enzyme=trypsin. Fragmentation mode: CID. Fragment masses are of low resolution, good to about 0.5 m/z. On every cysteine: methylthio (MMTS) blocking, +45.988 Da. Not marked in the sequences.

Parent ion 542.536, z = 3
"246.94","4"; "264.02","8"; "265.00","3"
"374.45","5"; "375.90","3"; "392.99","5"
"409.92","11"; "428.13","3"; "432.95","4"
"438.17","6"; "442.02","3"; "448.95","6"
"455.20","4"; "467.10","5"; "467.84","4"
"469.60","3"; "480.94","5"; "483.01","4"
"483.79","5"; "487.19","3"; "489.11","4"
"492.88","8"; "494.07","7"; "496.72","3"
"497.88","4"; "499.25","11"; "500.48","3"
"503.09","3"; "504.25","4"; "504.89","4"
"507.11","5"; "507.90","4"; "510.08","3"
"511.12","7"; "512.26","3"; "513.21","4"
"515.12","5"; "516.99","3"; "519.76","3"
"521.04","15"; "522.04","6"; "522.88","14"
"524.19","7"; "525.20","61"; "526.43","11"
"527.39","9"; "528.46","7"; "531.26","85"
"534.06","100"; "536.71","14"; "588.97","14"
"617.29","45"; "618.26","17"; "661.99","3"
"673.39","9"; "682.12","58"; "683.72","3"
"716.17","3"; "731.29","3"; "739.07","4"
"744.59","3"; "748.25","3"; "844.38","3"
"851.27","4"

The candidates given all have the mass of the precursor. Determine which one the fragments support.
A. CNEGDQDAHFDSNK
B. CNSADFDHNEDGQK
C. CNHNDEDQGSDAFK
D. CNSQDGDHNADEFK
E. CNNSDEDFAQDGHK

Option A: CNEGDQDAHFDSNK. How many b and y ions match? 11 for A, 6 for B, 4 for C, 4 for D and 4 for E.

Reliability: 99%
Ions assigned:
mz,ion
409.92,y7^2+
531.26,y9^2+
588.97,y10^2+
617.29,y11^2+
682.12,y12^2+
492.88,y13^3+
264.02,b2
536.71,prec-H2O^3+